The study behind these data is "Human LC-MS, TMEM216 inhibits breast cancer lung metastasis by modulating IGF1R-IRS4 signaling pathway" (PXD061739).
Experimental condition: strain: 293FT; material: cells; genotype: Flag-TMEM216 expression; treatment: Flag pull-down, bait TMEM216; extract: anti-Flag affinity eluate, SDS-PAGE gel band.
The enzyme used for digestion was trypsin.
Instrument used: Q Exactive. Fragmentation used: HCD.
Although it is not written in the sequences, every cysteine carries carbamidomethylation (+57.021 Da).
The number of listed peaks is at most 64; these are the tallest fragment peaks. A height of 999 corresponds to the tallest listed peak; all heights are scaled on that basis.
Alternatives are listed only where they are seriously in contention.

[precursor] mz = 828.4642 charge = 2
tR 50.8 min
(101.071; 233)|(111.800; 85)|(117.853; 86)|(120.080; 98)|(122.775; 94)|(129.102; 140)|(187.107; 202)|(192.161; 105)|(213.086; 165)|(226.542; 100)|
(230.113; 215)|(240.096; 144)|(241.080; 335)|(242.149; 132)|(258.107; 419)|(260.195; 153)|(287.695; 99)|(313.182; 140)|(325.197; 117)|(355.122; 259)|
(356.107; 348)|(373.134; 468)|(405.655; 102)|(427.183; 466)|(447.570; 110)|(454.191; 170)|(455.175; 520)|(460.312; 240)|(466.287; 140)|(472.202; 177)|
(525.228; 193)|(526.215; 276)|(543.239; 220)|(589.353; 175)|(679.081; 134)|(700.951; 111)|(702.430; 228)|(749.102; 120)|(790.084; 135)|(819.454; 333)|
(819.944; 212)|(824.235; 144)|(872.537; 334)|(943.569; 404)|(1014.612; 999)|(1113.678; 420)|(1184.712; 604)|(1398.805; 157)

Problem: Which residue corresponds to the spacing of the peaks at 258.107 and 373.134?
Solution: A residue mass of 115.027, that of aspartate (D), matches the observed gap of 115.027.

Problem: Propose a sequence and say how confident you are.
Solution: QEDVAVAAAVLESLLK [99%]

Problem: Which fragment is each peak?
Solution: a(1) at 101.071; y(1)-H2O at 129.102; a(2) at 230.113; b(2)-H2O at 240.096; b(2)-NH3 at 241.080; AVA internal at 242.149; b(2) at 258.107; y(2) at 260.195; b(3)-H2O at 355.122; b(3)-NH3 at 356.107; b(3) at 373.134; b(4)-H2O at 454.191; b(4)-NH3 at 455.175; y(4) at 460.312; b(4) at 472.202; b(5)-H2O at 525.228; b(5)-NH3 at 526.215; b(5) at 543.239; y(5) at 589.353; y(6) at 702.430; prec-H2O++ at 819.454; prec-NH3++ at 819.944; y(8) at 872.537; y(9) at 943.569; y(10) at 1014.612; y(11) at 1113.678; y(12) at 1184.712; y(14) at 1398.805

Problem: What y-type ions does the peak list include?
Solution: y2, y4, y5, y6, y8, y9, y10, y11, y12 and y14.